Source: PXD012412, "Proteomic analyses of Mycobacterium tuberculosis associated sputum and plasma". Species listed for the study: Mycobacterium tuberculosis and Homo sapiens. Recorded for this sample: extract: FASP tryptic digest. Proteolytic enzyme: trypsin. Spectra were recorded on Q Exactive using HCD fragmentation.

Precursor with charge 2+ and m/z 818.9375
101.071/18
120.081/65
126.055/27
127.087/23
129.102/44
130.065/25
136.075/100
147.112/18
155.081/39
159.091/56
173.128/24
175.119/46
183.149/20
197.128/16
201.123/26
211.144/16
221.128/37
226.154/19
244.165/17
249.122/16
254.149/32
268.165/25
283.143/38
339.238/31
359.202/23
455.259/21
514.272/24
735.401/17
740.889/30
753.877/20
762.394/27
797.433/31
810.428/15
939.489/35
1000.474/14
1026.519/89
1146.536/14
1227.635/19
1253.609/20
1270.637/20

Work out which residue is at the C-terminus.
Arginine, symbol R.

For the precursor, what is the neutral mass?
1635.860 Da, found by subtracting 1.00728 from the m/z and multiplying the difference by 2.

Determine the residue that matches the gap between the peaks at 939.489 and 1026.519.
It works out to 87.030, which fits serine (S) (residue mass 87.032).

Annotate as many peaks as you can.
y1 +R = 175.12; y7 = 735.40; y9 +GF = 939.49; y10 +S = 1026.52; y12 +SR[Deamidated] = 1270.64; y15 2+ +PGV = 762.39; b2 +LP = 211.14; b3 +G = 268.17; y12-NH3 = 1253.61; y15-NH3 2+ = 753.88; a2 = 183.15; prec-NH3 2+ = 810.43; internal PGV = 254.15; immonium F = 120.08

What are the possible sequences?
1. LPGVSR[Deamidated]SGFSSISVSR: 85%

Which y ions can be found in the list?
y1, y7, y9, y10, y12 and y15.

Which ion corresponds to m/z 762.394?
It is y15 2+ at m/z 762.394: the last 15 residues (PGVSRSGFSSISVSR), charge 2+.

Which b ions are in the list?
b2 and b3.